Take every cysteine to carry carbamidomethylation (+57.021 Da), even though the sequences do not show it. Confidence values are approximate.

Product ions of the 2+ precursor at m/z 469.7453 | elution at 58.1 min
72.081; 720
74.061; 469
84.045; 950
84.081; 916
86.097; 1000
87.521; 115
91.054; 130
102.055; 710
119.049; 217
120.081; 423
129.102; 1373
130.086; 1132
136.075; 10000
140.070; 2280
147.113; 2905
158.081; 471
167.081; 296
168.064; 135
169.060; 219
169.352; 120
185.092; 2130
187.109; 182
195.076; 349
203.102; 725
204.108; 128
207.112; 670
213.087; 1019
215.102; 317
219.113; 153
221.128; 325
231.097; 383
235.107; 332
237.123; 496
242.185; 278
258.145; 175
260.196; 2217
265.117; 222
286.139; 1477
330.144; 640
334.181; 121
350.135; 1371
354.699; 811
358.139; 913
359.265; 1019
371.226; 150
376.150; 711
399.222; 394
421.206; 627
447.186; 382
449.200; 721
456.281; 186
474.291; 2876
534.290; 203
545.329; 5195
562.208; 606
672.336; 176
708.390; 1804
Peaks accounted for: 72.081 imm V, 74.061 imm T, 84.045 imm E-H2O, 84.081 imm K-NH3, 86.097 imm L/I, 102.055 a1+, 129.102 y1-H2O+, 130.086 y1-NH3+, 136.075 imm Y, 147.113 y1+, 187.109 DV-CO internal, 203.102 a2+, 207.112 YA-CO internal, 213.087 b2-H2O+, 215.102 DV internal, 231.097 b2+, 235.107 YA internal, 237.123 TY-CO internal, 242.185 y2-H2O+, 260.196 y2+, 265.117 TY internal, 286.139 ADV internal, 350.135 YAD internal, 354.699 y6++, 359.265 y3+, 376.150 b3-H2O+, 399.222 ADVI internal, 447.186 b4-H2O+, 449.200 YADV internal, 456.281 y4-H2O+, 474.291 y4+, 545.329 y5+, 562.208 b5-H2O+, 708.390 y6+
What it could be:
1. ETYADVIK, probability 0.99
Theoretical neutral mass: 937.4757 Da
Mass error: +0.4 ppm
From protein: Phosphoglycerate kinase (pgk, A0ABM5M189)
Position in protein: 301-308
Species: Bacillus atrophaeus

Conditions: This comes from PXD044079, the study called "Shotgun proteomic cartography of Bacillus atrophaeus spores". Sample from Bacillus atrophaeus ATCC 9372. Digestion enzyme: trypsin. Instrument used: Q Exactive HF.